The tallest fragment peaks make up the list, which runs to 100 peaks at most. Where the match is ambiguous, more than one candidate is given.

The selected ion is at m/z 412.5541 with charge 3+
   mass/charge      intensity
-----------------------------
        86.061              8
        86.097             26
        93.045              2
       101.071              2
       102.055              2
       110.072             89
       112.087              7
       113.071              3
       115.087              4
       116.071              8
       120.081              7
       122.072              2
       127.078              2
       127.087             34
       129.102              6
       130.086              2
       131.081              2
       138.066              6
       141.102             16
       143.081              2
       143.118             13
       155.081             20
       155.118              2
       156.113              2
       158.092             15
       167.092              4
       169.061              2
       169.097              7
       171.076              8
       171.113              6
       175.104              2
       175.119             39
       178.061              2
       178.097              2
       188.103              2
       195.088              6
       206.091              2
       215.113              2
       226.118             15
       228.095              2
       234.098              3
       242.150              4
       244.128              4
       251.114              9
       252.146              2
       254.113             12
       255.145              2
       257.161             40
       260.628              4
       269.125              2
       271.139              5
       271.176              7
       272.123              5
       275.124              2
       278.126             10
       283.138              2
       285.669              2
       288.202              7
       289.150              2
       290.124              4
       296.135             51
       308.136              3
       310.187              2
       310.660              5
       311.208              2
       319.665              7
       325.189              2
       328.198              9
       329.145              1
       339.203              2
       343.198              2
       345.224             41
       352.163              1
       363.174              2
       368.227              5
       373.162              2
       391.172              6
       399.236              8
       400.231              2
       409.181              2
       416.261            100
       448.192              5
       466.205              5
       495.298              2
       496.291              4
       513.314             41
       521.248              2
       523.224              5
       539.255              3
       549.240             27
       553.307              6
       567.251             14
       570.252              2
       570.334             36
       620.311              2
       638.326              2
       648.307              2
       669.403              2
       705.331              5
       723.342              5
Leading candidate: TGHP(+15.99)GTVGPAGIR
Certainty: fairly confident
Alternatives: none found
Modified residues: oxidation on P4
Elemental formula: C52H86N18O17
Mass error: -1.1 ppm
Intensity explained: 84%
Bonds covered: 10 of 12
From protein: Collagen alpha-2(I) chain (COL1A2, P08123)
Position in protein: 1068-1080
Species: Homo sapiens
Neutral mass: 1234.640 Da
Assigned peaks: imm L/I 86.097, imm H 110.072, imm R-NH3 112.087, internal GP-CO 127.087, a2 131.081, internal PA-CO 141.102, internal P(+15.99)G-CO 143.081, internal GI-CO 143.118, internal GP 155.081, y1-NH3 158.092, internal GH-CO 167.092, internal PA 169.097, internal P(+15.99)G 171.076, internal GI 171.113, y1 175.119, internal GH 195.088, internal GPA 226.118, internal AGI 242.150, internal HP(+15.99) 251.114, internal P(+15.99)GT-H2O 254.113, y5^2 257.161, y2-NH3 271.176, internal P(+15.99)GT 272.123, b6-H2O^2 275.124, b3-H2O 278.126, internal GPAG 283.138, y6^2 285.669, y2 288.202, b3 296.135, internal GHP(+15.99) 308.136, internal VGPA 325.189, y3-NH3 328.198, internal PAGI 339.203, y3 345.224, b4-H2O 391.172, y4-NH3 399.236, b4 409.181, y4 416.261, b5-H2O 448.192, b5 466.205, y5-NH3 496.291, y5 513.314, a6 539.255, b6-H2O 549.240, y6-NH3 553.307, b6 567.251, y6 570.334, b7-H2O 648.307, y7 669.403, b8-H2O 705.331, b8 723.342

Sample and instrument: The sample originates from Homo sapiens. The study examines how intrinsic aging and photoaging change the proteomic composition of the human dermal extracellular matrix. Skin from six donors in two groups (likely young and aged) was sampled at the hip, the inner arm (sun-protected) and the forearm (sun-exposed). Each sample was split into sequential cellular, soluble ECM and insoluble ECM fractions, which were analysed separately. Recorded for this sample: material: skin, hip. Digestion of the proteins employed trypsin. The instrument in this experiment was LTQ Orbitrap Velos.